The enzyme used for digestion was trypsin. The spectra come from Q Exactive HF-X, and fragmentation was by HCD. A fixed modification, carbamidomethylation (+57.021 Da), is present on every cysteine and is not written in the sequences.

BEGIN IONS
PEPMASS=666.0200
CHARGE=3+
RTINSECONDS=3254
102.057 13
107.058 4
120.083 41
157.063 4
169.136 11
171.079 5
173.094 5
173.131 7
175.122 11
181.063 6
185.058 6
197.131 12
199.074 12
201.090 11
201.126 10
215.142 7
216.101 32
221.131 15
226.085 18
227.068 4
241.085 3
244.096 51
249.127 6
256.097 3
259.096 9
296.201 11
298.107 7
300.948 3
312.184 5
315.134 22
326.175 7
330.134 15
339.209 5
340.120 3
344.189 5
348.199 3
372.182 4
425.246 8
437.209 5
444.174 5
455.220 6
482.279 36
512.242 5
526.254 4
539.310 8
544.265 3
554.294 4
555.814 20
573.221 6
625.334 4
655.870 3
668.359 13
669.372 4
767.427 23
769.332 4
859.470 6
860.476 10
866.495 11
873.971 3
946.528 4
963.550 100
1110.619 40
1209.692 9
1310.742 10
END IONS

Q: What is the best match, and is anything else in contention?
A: NEAEEITVFPVVENLHR (confidence 0.99)

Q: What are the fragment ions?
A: 102.057: immonium E | 120.083: immonium F | 169.136: internal-PV-CO | 173.094: internal-EA-CO | 173.131: internal-TV-CO | 175.122: y1 | 197.131: internal-PV | 201.090: internal-EA | 201.126: internal-TV | 215.142: internal-IT | 216.101: a2 | 226.085: b2-H2O | 227.068: b2-NH3 | 241.085: internal-EE-H2O | 244.096: b2 | 259.096: internal-EE | 296.201: internal-PVV | 298.107: b3-NH3 | 312.184: y2 | 315.134: b3 | 326.175: internal-EIT-H2O | 330.134: internal-EAE | 344.189: internal-EIT | 348.199: internal-TVF | 372.182: internal-EEI | 425.246: internal-PVVE | 444.174: b4 | 482.279: y8 2+ | 539.310: y4 | 555.814: y9 2+ | 573.221: b5 | 655.870: y11 2+ | 668.359: y5 | 767.427: y6 | 866.495: y7 | 946.528: y8-NH3 | 963.550: y8 | 1110.619: y9 | 1209.692: y10 | 1310.742: y11

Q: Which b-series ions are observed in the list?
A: b2, b3, b4 and b5.

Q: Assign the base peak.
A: The identity of the m/z 963.550 peak is y8: the last 8 residues (PVVENLHR), charge 1+.